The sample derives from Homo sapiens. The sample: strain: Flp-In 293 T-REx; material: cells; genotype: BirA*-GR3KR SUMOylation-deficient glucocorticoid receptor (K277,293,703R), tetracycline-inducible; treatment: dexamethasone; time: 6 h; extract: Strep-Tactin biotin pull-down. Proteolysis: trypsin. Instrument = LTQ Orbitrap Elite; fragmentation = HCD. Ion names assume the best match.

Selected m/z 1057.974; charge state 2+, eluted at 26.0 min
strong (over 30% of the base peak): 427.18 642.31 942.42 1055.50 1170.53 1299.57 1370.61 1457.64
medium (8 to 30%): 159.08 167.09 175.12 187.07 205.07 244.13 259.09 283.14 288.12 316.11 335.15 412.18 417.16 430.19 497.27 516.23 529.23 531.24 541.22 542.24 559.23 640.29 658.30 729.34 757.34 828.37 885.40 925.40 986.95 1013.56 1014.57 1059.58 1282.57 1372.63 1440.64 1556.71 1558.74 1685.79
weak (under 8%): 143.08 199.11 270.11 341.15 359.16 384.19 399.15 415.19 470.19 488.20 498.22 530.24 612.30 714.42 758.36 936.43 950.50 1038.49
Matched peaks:
- 175.12: y1 +R
- 335.15: y2 +C(cam)
- 529.23: y3 +H(cam)
- 642.31: y4 +L
- 757.34: y5 +D
- 828.37: y6 +A
- 885.40: y7 +G
- 942.42: y8 +G
- 1055.50: y9 +L
- 1170.53: y10 +D
- 1299.57: y11 +E
- 1370.61: y12 +A
- 1457.64: y13 +S
- 1556.71: y14 +V
- 143.08: b2 +AA
- 244.13: b3 +T
- 430.19: b5 +GE
- 559.23: b6 +E
- 658.30: b7 +V
- 283.14: b4-H2O
- 412.18: b5-H2O
- 541.22: b6-H2O
- 640.29: b7-H2O
- 159.08: int TG
- 259.09: int EE
- 270.11: int TGE-H2O
- 288.12: int TGE
- 316.11: int GEE
- 359.16: int ATGE
- 417.16: int TGEE
Candidate: AATGEEVSAEDLGGADLH(cam)C(cam)R
Confidence: highly likely
Mods: carbamidomethylation on H18 and carbamidomethylation on C19
Chemical formula: C84H135N27O35S
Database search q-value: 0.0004
Protein: Methylcrotonoyl-CoA carboxylase beta chain, mitochondrial (MCCC2, Q9HCC0)
Location: 249-268
Taxon: Homo sapiens